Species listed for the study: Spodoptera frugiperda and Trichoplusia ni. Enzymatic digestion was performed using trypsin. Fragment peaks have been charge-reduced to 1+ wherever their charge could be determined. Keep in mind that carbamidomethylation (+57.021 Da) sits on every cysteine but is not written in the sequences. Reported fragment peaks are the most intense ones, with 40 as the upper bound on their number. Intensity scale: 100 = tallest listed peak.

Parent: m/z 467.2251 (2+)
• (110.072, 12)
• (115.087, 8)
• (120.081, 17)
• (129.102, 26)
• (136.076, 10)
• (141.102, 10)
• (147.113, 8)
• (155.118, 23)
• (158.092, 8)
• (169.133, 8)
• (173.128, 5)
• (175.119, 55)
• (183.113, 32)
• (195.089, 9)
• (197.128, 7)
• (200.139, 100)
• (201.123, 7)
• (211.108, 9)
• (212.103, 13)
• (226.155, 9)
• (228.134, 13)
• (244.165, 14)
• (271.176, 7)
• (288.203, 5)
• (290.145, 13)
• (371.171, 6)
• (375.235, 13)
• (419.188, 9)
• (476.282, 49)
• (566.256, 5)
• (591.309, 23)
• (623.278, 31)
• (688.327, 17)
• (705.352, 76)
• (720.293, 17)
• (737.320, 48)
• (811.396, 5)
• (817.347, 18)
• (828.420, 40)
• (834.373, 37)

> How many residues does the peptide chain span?
Peptide length = 8 residues.

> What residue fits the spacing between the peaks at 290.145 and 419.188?
Taking the difference yields 129.043, in agreement with glutamate (E), residue mass 129.043.

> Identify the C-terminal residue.
The residue is arginine (R).

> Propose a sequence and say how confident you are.
VPNGFEDR (confident)

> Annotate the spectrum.
175.119 y1, 737.320 y6, 834.373 y7, 623.278 y5, 817.347 y7-17, 120.081 Imm-F, 720.293 y6-17, 290.145 y2, 419.188 y3, 158.092 y1-17, 169.133 a2, 197.128 b2, 566.256 y4

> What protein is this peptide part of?
DNA-directed RNA polymerase subunit (LOC118275698, A0A9R0DDX0, Spodoptera frugiperda), residues 810 to 817; number of other genes with the same peptide: 2.